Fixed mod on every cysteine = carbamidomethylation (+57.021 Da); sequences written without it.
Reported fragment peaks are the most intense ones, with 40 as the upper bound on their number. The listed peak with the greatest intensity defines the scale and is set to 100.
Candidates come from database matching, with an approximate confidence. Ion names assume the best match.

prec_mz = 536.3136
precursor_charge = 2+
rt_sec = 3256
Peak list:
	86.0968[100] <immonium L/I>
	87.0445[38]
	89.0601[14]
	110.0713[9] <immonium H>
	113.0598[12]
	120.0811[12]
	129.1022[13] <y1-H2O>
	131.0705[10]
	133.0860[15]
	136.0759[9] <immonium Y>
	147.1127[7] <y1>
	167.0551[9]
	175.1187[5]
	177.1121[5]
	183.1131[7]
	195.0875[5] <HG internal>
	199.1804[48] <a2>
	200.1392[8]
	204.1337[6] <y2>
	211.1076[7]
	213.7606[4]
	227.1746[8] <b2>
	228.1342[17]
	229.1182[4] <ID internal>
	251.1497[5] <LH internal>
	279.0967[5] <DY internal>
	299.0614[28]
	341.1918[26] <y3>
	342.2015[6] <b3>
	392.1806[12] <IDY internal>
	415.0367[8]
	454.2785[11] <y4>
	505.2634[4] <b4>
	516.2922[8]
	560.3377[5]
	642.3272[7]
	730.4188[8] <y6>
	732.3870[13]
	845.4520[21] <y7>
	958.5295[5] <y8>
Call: IIDYILHGK (99%)
Mass error: +0.2 ppm
Bond coverage: 8 of 8
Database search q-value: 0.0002

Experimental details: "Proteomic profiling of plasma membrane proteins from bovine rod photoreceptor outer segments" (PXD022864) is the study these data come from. Organisms in this study: Bos taurus and Mus musculus. Recorded for this sample: material: retina serial section; section number: 2. Proteins were digested with trypsin. Fragmentation: HCD; instrument: Q Exactive HF.